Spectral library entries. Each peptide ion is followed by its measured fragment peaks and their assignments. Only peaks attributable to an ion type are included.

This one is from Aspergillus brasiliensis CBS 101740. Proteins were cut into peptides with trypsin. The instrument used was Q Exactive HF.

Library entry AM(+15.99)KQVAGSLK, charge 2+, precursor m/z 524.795
```
129.10; 100 y1-H2O
84.08; 54 immonium K-NH3
475.28; 53 y5
492.79; 48 parent-CH4SO 2+
702.42; 45 y7
574.36; 43 y6
155.08; 41 b2-CH4SO
147.11; 40 y1
830.50; 38 y8
415.76; 35 y8 2+
130.09; 34 y1-NH3
457.28; 29 y5-H2O
404.25; 23 y4
489.27; 19 y9 2+
```
Est. probability: 0.99

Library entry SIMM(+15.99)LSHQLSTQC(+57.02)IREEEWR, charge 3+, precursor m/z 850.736
```
979.96; 100 y15 2+
936.94; 84 y14 2+ iso1
361.20; 82 y2
829.41; 74 parent-CH4SO 3+
936.44; 67 y14 2+
867.92; 64 y13 2+
1036.51; 54 y16 2+
784.36; 41 y18 3+ iso1
201.12; 33 b2
804.39; 29 y12 2+ iso1
479.20; 24 b4
747.34; 23 y11 2+
332.16; 23 b3
803.89; 22 y12 2+
784.03; 22 y18 3+
1095.50; 16 b18 2+
415.20; 15 b4-CH4SO
175.12; 15 y1
845.07; 14 parent-NH3 3+
859.40; 13 y13-NH3 2+
740.35; 13 y17 3+
279.08; 12 int(MM(+15.99))
344.17; 9 y2-NH3
```
Est. probability: 0.90
Close rivals: SIM(+15.99)MLSHQLSTQC(+57.02)IREEEWR, probability 0.05

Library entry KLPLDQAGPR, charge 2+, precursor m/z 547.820
```
853.45; 100 y8
427.23; 62 y8 2+
84.08; 51 immonium K-NH3
86.10; 37 immonium L/I
643.31; 36 y6
183.15; 33 int(LP-CO)
175.12; 27 y1
211.14; 19 int(LP)
756.39; 17 y7
528.28; 16 y5
```
Est. probability: 0.99